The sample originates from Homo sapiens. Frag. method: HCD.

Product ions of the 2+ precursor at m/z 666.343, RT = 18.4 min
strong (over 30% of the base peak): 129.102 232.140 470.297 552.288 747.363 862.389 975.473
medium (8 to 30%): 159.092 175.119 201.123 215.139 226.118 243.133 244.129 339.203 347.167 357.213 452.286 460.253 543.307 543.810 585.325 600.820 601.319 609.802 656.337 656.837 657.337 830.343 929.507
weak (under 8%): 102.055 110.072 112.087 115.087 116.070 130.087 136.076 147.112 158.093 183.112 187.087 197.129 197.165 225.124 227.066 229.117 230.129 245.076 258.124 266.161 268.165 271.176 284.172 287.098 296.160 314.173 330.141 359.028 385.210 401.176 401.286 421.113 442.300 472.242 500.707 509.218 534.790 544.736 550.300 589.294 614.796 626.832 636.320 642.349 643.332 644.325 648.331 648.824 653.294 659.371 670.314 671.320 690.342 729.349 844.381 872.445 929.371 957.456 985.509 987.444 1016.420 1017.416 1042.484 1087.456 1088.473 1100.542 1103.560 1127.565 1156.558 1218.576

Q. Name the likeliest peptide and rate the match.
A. LDKLDGTEIN(deam)GR
Assignment confidence: high

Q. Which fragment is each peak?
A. 102.055 is imm E; 112.087 is imm R-NH3; 158.093 is y1-NH3; 175.119 is y1; 201.123 is a2; 215.139 is EI-CO internal; 225.124 is EI-H2O internal; 229.117 is b2; 232.140 is y2; 243.133 is EI internal; 244.129 is DK internal; 330.141 is y3-NH3; 339.203 is b3-H2O; 347.167 is y3; 357.213 is b3; 442.300 is a4; 452.286 is b4-H2O; 460.253 is y4; 470.297 is b4; 472.242 is DKLD internal; 552.288 is y10^2+; 585.325 is b5; 589.294 is y5; 609.802 is y11^2+; 642.349 is b6; 657.337 is precursor-H2O^2+; 690.342 is y6; 729.349 is y7-H2O; 747.363 is y7; 844.381 is y8-H2O; 862.389 is y8; 957.456 is y9-H2O; 975.473 is y9; 1100.542 is b10; 1103.560 is y10

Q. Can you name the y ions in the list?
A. y1, y2, y3, y4, y5, y6, y7, y8, y9, y10 and y11.

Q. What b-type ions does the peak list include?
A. b2, b3, b4, b5, b6 and b10.

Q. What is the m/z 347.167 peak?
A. The peak at m/z 347.167 is the ion y3, which here means the last 3 residues (NGR), charge 1+.